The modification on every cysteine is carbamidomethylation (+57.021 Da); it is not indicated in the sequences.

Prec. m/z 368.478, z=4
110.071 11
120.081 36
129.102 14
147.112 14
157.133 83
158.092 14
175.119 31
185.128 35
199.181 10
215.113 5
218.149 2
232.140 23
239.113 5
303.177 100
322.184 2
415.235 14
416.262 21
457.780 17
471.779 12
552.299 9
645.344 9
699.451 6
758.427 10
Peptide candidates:
1) AILLSHHGLLIAGR	0.99
Mods: none
Formula: C67H115N21O16
Matched intensity: 73%
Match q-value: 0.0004
Taxon: Pseudomonas putida
Precursor neutral mass: 1469.883 Da
Residues whose order the peaks leave open: A1-I2, L3-H7
Ions assigned: {"imm(H)": 110.071, "a2": 157.133, "y1-NH3": 158.092, "y1": 175.119, "b2": 185.128, "y2-NH3": 215.113, "y2": 232.140, "y3": 303.177, "b8++": 415.235, "y4": 416.262, "b9++": 471.779, "y7": 699.451}

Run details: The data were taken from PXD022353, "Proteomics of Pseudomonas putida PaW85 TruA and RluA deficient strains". Source organism: Pseudomonas putida KT2440. Sample conditions: strain: PaW85 (KT2440 isogenic); material: whole cells; genotype: wild type; medium: M9 glucose + casamino acids; time: mid-log phase. Proteolytic enzyme: trypsin. Acquired on LTQ Orbitrap XL.